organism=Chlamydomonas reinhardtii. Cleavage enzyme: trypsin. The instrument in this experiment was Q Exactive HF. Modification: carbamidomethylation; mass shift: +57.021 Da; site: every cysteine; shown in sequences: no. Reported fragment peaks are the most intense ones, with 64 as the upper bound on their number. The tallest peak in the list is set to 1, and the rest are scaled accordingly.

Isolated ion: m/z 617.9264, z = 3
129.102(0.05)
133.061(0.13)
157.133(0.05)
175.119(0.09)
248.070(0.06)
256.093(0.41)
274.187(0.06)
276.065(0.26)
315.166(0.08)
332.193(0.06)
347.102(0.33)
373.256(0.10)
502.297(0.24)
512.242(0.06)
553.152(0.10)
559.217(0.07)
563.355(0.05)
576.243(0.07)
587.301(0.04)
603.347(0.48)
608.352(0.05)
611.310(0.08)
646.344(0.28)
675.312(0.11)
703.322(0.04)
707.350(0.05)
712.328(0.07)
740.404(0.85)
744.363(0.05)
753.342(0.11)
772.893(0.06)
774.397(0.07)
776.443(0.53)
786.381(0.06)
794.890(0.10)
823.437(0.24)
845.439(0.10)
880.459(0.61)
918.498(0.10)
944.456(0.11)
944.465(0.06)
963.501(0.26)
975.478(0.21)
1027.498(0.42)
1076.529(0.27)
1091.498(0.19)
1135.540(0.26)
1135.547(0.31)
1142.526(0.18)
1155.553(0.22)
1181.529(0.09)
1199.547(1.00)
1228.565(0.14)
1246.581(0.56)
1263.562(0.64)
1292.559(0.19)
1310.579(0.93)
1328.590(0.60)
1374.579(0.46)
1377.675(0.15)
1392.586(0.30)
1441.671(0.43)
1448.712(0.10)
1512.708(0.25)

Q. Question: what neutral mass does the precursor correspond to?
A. It comes to 1850.757 Da, via (m/z − 1.00728) × 3.

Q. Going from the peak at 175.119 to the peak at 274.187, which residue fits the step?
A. The two peaks differ by 99.068; this matches valine (V), residue mass 99.068.

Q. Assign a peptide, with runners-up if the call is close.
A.
- DCAIEGDM(ox)GM(ox)HTEVVR - high, 99%

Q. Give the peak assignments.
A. y11-CH4SO at 1199.55 | y6 at 740.40 | y8-CH4SO at 880.46 | y12-CH4SO at 1328.59 | y5 at 603.35 | y12-H2O at 1374.58 | y13-CH4SO at 1441.67 | y9-CH4SO at 1027.50 | b3 at 347.10 | y12 at 1392.59 | b2 at 276.07 | y14-CH4SO at 1512.71 | y7-CH4SO at 823.44 | y4 at 502.30 | y9 at 1091.50 | y10-CH4SO at 1142.53 | y13^2 at 753.34 | y3 at 373.26 | y1 at 175.12 | a2 at 248.07 | y8 at 944.47 | y2 at 274.19
Likely co-fragmented peptide: SGVNM(ox)AVPTGGSQSNIQGK (3+, m/z 616.64): y3 at 332.19 | b6 at 576.24 | b7 at 675.31 | y11 at 1076.53